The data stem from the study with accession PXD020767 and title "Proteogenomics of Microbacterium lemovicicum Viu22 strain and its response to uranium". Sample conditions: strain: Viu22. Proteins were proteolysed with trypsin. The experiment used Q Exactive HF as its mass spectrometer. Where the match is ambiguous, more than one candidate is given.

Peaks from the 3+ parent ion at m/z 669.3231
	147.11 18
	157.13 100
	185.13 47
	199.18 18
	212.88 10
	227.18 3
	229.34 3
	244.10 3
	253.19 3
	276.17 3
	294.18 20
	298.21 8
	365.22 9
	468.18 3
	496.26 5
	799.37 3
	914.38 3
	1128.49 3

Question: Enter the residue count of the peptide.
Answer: It has 19 residues.

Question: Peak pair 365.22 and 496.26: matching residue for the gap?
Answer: Subtraction gives 131.04, which matches the residue mass of methionine (M) (131.04).

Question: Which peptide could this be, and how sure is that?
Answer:
- AILLDGASHDVDSSEMAFK, 0.99

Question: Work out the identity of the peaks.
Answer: 147.11 y1 +K, 294.18 y2 +F, 365.22 y3 +A, 496.26 y4 +M, 799.37 y7 +SSE, 1128.49 y10 +DVD, 185.13 b2 +AI, 298.21 b3 +L, 276.17 y2-H2O, 157.13 a2, 199.18 IL-CO internal, 227.18 IL internal

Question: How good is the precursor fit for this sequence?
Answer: The theoretical m/z is 669.3227, which gives an error of +0.6 ppm.

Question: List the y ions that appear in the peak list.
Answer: y1, y2, y3, y4, y7 and y10.

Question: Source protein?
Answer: Elongation factor G (fusA, A0A4Y3QGD4, Microbacterium testaceum), residues 575 to 593.

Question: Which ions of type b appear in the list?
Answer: b2 and b3.